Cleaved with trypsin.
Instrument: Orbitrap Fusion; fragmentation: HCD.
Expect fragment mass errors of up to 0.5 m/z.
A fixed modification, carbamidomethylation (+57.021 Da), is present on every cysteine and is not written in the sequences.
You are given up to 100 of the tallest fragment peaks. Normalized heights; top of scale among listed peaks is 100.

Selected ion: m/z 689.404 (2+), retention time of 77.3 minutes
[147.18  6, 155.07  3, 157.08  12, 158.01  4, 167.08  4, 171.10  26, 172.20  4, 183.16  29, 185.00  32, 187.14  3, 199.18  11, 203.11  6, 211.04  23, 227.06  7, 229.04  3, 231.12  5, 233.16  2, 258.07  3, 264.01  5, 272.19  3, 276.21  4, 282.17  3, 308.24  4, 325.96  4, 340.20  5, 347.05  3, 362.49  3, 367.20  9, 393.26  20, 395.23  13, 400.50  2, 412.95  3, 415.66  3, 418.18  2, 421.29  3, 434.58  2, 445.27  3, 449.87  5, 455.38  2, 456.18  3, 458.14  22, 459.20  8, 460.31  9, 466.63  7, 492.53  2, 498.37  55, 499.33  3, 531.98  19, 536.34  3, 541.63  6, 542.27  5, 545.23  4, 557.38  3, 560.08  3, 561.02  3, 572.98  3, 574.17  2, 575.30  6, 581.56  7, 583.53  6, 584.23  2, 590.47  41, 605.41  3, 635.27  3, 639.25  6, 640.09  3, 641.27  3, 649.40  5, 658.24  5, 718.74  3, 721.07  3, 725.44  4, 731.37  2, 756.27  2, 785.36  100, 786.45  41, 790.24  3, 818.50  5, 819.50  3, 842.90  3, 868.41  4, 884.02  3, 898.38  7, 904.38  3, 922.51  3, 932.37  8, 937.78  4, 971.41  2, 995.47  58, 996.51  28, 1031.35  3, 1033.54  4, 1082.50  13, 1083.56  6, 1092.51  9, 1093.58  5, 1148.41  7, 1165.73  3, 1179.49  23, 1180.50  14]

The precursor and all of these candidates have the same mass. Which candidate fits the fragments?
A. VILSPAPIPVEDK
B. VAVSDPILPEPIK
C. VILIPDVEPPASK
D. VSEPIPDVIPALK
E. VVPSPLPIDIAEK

Candidate E.

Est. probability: 99%
Fragment annotation: y1+ at 147.18, y2+ at 276.21, y3+ at 347.05, y4+ at 460.31, y7+ at 785.36, y7++ at 393.26, y8+ at 898.38, y9+ at 995.47, y9++ at 498.37, y10+ at 1082.50, y11+ at 1179.49, y11++ at 590.47, b2+ at 199.18, y2-H2O+ at 258.07, a2+ at 171.10, y7+ 13C at 786.45, y9+ 13C at 996.51, y10+ 13C at 1083.56, y11+ 13C at 1180.50